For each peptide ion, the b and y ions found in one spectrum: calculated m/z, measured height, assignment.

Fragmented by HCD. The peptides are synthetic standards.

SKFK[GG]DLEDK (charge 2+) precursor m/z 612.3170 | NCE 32
147.113 32 y(1)
216.134 45 b(2)
262.140 62 y(2)
363.203 12 b(3)
391.182 12 y(3)
504.266 31 y(4)
504.753 12 y(7)++
568.801 16 y(8)++
605.341 11 b(4)
619.293 35 y(5)
720.367 22 b(5)
833.452 13 b(6)
861.431 37 y(6)
962.494 22 b(7)
1008.500 100 y(7)
1077.521 18 b(8)

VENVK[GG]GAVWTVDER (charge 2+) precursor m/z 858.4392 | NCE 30
175.119 5 y(1)
229.118 10 b(2)
304.162 30 y(2)
343.161 35 b(3)
419.188 9 y(3)
442.230 9 b(4)
456.251 7 b(8)++
518.257 6 y(4)
619.305 15 y(5)
637.828 10 y(10)++
684.367 9 b(5)
687.362 6 y(11)++
744.384 4 y(12)++
805.384 37 y(6)
812.426 3 b(7)
904.452 19 y(7)
911.495 4 b(8)
975.489 15 y(8)
1032.511 100 y(9)
1097.574 2 b(9)
1274.649 36 y(10)
1373.717 4 y(11)
1487.760 3 y(12)

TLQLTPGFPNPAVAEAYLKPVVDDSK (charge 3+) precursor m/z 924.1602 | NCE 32
147.113 5 y(1)
215.139 39 b(2)
234.145 20 y(2)
343.198 91 b(3)
349.172 14 y(3)
380.198 17 y(7)++
444.245 11 y(8)++
456.282 22 b(4)
464.199 22 y(4)
557.329 19 b(5)
563.267 15 y(5)
582.319 2 y(10)++
617.838 2 y(11)++
662.336 3 y(6)
717.877 2 y(13)++
759.388 83 y(7)
767.412 3 y(14)++
851.457 32 y(16)++
858.472 2 b(8)
887.483 24 y(8)
908.478 3 y(17)++
957.004 54 y(18)++
1000.567 11 y(9)
1030.539 8 y(19)++
1059.049 6 y(20)++
1107.576 100 y(21)++
1158.099 14 y(22)++
1163.631 13 y(10)
1234.668 15 y(11)
1363.710 11 y(12)
1434.747 26 y(13)
1533.816 9 y(14)
1604.853 2 y(15)
1701.906 15 y(16)
1815.949 1 y(17)
1913.001 6 y(18)

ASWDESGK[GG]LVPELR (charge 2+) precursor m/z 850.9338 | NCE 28
175.119 5 y(1)
288.203 11 y(2)
417.246 2 y(3)
460.183 5 b(4)
513.309 2 y(8)++
514.298 100 y(4)
589.225 3 b(5)
613.367 18 y(5)
621.346 1 y(10)++
676.257 2 b(6)
678.859 2 y(11)++
726.451 18 y(6)
771.899 6 y(12)++
815.415 3 y(13)++
968.589 5 y(7)
975.417 7 b(8)
1025.610 15 y(8)
1088.501 7 b(9)
1112.642 18 y(9)
1187.569 22 b(10)
1241.685 7 y(10)
1356.712 7 y(11)

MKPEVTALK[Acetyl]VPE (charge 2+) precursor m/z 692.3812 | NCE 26
245.113 100 y(2)
260.143 3 b(2)
344.182 5 y(3)
520.794 6 b(9)++
570.328 2 b(10)++
585.307 2 b(5)
870.475 3 b(8)
1040.581 16 b(9)
1139.649 67 b(10)

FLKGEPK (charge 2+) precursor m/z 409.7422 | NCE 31
147.113 26 y(1)
244.166 97 y(2)
261.160 14 b(2)
279.666 11 y(5)++
336.208 13 y(6)++
430.230 42 y(4)
446.276 5 b(4)
558.325 100 y(5)
575.319 27 b(5)
671.409 27 y(6)

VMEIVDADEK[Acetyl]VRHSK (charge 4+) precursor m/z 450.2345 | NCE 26
147.113 9 y(1)
231.116 17 b(2)
234.145 6 y(2)
347.521 1 y(8)+++
360.159 50 b(3)
371.204 6 y(3)
398.743 8 y(6)++
463.264 19 y(7)++
473.243 27 b(4)
520.778 56 y(8)++
556.296 52 y(9)++
572.311 2 b(5)
613.810 100 y(10)++
626.373 2 y(5)
663.344 10 y(11)++
687.338 3 b(6)
719.886 5 y(12)++
784.407 2 y(13)++
796.479 2 y(6)
1040.548 1 y(8)

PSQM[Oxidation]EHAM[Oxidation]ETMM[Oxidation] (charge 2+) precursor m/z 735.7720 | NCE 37
166.053 100 y(1)
185.092 10 b(2)
297.094 36 y(2)
313.151 6 b(3)
363.647 7 b(6)++
399.166 8 b(7)++
460.186 6 b(4)
472.684 11 b(8)++
537.205 10 b(9)++
587.729 6 b(10)++
589.229 6 b(5)
726.288 14 b(6)
797.325 15 b(7)

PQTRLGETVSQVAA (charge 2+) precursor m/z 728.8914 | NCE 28
161.092 8 y(2)
226.119 5 b(2)
260.160 7 y(3)
327.166 3 b(3)
388.219 3 y(4)
391.711 2 b(7)++
442.235 8 b(8)++
475.251 4 y(5)
483.267 6 b(4)
491.769 14 b(9)++
535.285 13 b(10)++
596.352 2 b(5)
599.315 100 b(11)++
648.849 66 b(12)++
653.373 3 b(6)
675.367 9 y(7)
684.367 24 b(13)++
782.416 8 b(7)
883.463 8 b(8)
982.532 27 b(9)
1069.564 13 b(10)
1197.622 23 b(11)
1231.664 3 y(12)
1296.691 4 b(12)